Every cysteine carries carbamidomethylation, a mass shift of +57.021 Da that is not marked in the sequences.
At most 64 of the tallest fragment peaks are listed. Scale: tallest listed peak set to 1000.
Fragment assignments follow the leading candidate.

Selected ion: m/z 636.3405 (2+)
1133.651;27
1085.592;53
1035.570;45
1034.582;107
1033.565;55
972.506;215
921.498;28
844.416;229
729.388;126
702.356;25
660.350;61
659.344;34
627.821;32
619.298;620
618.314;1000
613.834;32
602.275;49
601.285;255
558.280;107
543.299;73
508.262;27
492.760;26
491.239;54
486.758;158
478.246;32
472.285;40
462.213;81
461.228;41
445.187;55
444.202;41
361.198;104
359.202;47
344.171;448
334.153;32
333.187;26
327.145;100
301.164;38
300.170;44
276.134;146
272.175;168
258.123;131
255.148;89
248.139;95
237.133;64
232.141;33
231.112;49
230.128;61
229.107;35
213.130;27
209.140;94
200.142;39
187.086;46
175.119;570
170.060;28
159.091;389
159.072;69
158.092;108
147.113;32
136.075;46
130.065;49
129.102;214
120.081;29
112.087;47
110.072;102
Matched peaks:
immonium R-NH3 112.087
y1-NH3 158.092
immonium W 159.091
y1 175.119
y2-NH3 255.148
y2 272.175
b2 300.170
y5++ 301.164
y3 359.202
y4 472.285
y8-NH3++ 478.246
y8++ 486.758
b4 543.299
p-NH3++ 627.821
y6 729.388
y7 844.416
y8 972.506
y9 1085.592
Match: WLKDQELSPR
Confidence in the match: 99%
Formula: C57H90N16O17
Monoisotopic mass: 1270.6670 Da
Precursor error: -0.4 ppm
Share of listed intensity explained: 34%
Protein's organism: Mus musculus
Observed mass: 1270.666 Da

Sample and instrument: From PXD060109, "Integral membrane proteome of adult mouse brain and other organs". The sample material stems from Mus musculus. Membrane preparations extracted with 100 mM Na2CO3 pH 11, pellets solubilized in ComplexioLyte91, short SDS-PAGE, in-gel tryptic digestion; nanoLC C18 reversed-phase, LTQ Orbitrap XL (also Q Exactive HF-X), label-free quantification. Conditions of this sample: genotype: wild type; material: spleen; extract: integral membrane fraction (carbonate-extracted); time: adult. Digestion protease: trypsin.